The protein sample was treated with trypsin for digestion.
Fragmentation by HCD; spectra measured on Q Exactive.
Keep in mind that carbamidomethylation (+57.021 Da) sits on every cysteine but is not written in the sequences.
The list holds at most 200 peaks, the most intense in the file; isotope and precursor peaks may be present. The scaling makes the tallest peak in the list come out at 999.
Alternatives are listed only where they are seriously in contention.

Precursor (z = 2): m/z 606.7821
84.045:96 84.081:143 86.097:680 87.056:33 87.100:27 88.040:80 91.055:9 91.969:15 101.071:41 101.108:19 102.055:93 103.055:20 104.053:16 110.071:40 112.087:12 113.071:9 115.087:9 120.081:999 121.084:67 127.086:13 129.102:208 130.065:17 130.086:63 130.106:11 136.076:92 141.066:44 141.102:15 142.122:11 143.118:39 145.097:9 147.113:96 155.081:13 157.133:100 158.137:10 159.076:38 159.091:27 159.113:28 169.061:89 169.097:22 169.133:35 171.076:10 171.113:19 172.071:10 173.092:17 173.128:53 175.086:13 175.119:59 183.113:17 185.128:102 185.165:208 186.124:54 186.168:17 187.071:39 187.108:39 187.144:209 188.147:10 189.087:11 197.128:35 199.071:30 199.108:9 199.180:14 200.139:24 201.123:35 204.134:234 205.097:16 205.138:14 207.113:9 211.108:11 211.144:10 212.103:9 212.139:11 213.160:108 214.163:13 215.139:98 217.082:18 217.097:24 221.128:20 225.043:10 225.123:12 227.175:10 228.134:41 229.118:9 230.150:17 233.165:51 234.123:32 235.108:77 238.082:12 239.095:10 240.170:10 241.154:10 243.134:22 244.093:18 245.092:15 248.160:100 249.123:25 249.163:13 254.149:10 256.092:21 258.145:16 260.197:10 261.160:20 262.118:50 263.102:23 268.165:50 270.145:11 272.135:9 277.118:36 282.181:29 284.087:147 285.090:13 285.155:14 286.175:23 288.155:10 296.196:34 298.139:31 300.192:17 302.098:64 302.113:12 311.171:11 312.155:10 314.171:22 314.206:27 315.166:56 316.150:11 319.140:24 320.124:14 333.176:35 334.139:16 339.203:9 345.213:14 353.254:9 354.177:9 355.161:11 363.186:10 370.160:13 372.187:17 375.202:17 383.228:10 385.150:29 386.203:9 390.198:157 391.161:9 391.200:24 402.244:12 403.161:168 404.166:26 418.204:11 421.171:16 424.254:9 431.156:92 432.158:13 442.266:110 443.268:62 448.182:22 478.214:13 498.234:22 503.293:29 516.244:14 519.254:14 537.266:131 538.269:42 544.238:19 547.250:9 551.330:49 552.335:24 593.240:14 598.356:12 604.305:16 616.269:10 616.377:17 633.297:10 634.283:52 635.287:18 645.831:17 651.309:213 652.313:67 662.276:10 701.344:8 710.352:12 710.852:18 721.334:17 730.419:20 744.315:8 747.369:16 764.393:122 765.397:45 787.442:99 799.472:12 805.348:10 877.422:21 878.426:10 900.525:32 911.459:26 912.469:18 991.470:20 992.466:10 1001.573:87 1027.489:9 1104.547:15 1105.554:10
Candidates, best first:
1) EGDFLNFGEGK (0.99)
Modifications: none | Elemental formula: C54H77N13O19
Fragment assignments: Imm-E-H2O 84.045 | Imm-K-NH3 84.081 | Imm-L/I 86.097 | Imm-N 87.056 | Imm-L/I isotope 87.100 | Imm-D 88.040 | Imm-K 101.108 | a1 102.055 | Imm-F 120.081 | Imm-F isotope 121.084 | y1-H2O 129.102 | y1-NH3 130.086 | y1-H2O isotope 130.106 | y1 147.113 | a2 159.076 | b2-H2O 169.061 | y2-H2O 186.124 | b2 187.071 | y2-NH3 187.108 | LN-CO internal 200.139 | y2 204.134 | FG internal 205.097 | y2 isotope 205.138 | LN internal 228.134 | FL-CO internal 233.165 | NF-CO internal 234.123 | DF-CO internal 235.108 | GEG internal 244.093 | FL internal 261.160 | NF internal 262.118 | DF internal 263.102 | b3-H2O 284.087 | b3-H2O isotope 285.090 | b3 302.098 | y3-H2O 315.166 | y3-NH3 316.150 | NFG internal 319.140 | GDF internal 320.124 | y3 333.176 | FGE internal 334.139 | y4-H2O 372.187 | FLN internal 375.202 | y4 390.198 | FGEG internal 391.161 | y4 isotope 391.200 | b4-H2O 431.156 | b4-H2O isotope 432.158 | NFGE internal 448.182 | y5-H2O 519.254 | y5 537.266 | y5 isotope 538.269 | b5-H2O 544.238 | y6-H2O 633.297 | y6-NH3 634.283 | y6-NH3 isotope 635.287 | y6 651.309 | y6 isotope 652.313 | y7-NH3 747.369 | y7 764.393 | y7 isotope 765.397 | b7-H2O 805.348 | y8 911.459 | y8 isotope 912.469